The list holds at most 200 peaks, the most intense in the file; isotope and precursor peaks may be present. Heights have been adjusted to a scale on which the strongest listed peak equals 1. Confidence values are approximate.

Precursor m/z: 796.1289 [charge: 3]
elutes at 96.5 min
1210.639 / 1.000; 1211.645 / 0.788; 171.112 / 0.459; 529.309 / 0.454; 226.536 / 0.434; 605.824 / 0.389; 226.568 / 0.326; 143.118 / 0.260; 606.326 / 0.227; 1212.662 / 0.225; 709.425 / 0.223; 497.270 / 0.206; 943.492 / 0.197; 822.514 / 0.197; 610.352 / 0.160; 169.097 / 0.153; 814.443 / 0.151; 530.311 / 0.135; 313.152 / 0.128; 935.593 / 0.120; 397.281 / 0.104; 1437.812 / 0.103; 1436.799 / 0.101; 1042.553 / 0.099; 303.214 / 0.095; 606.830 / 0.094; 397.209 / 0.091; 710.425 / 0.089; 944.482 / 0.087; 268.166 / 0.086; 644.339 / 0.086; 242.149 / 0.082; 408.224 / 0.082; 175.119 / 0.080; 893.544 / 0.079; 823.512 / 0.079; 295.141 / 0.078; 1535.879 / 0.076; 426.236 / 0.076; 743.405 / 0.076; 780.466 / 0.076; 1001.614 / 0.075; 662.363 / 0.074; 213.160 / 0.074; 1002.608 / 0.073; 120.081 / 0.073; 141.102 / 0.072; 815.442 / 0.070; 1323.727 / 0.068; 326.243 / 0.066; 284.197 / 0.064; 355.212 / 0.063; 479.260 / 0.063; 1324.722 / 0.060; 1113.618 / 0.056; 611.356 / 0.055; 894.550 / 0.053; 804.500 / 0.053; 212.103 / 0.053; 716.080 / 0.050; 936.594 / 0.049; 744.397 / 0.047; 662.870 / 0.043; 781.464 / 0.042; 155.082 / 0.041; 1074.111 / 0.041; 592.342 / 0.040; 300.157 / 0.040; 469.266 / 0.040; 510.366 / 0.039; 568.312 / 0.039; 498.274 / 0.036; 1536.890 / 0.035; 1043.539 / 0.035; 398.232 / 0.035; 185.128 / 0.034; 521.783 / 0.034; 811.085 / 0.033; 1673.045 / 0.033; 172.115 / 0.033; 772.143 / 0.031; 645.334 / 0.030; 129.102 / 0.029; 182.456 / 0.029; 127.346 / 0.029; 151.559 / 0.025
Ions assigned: none
Top hit: unknown
Observed mass: 2385.365 Da

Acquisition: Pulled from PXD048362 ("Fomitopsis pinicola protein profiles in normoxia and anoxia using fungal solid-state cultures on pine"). In terms of species, the sample is from Fomitopsis pinicola. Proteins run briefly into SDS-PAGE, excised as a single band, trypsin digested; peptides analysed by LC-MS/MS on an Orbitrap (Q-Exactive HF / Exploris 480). The enzyme used for digestion was trypsin. The instrument in this experiment was Orbitrap Exploris 480.